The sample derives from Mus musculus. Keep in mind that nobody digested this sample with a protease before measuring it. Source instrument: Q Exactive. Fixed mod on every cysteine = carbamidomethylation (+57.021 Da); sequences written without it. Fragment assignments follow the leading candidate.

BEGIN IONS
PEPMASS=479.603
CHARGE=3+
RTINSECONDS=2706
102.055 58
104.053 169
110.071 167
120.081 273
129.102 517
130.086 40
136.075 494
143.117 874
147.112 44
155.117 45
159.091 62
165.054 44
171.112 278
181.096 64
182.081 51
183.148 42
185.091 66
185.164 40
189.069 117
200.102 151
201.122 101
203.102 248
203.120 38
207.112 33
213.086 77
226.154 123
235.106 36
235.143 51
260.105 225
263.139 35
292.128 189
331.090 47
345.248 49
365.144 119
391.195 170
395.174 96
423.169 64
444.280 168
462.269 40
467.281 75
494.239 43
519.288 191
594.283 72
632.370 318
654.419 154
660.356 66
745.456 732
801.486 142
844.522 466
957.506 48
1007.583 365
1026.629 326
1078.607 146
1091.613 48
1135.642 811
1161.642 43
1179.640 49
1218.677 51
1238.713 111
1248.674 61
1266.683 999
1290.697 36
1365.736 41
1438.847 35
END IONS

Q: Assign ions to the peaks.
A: imm. E = 102.055, imm. M = 104.053, imm. Y = 136.075, a2 = 143.117, b2 = 171.112, internal-MG = 189.069, internal-AY-CO = 207.112, internal-AY = 235.106, internal-YV-CO = 235.143, internal-MGA = 260.105, internal-YV = 263.139, internal-GAY = 292.128, y3 = 391.195, internal-MGAY = 423.169, y4 = 519.288, y5 = 632.370, y6 = 745.456, y7 = 844.522, y8 = 1007.583, y10 = 1135.642, y11-H2O = 1248.674, y11 = 1266.683

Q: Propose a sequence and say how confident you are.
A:
  AVMGAYVLLKRES, probability 99%

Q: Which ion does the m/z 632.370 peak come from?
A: m/z 632.370, ion y5, the last 5 residues (LKRES), charge 1+.